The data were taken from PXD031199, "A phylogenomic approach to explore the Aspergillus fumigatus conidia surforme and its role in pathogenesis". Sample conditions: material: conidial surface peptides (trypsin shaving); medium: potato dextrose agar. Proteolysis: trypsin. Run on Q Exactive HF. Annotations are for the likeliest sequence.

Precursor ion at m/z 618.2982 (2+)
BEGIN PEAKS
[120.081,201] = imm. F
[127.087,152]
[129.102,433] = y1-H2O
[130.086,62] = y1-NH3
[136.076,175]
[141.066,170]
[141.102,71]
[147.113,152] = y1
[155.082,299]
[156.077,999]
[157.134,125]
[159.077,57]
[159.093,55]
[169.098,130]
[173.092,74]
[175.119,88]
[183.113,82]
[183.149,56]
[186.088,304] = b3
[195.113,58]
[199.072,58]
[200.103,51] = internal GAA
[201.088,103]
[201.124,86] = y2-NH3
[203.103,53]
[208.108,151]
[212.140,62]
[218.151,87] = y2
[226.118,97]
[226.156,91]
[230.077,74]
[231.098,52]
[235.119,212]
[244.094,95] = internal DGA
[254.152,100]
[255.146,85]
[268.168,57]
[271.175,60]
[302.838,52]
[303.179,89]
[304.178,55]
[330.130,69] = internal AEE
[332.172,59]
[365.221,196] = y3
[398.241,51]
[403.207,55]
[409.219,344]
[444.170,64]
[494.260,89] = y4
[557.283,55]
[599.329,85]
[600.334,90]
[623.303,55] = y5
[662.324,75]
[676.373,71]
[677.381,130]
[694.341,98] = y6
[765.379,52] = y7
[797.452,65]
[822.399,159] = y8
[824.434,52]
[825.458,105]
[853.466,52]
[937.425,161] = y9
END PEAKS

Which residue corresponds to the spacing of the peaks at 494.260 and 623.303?
Gap: 129.043 | Match: glutamate (E) | Residue mass: 129.043

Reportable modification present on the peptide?
The answer is no.

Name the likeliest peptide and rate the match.
GGALDGAAEEFAK, firm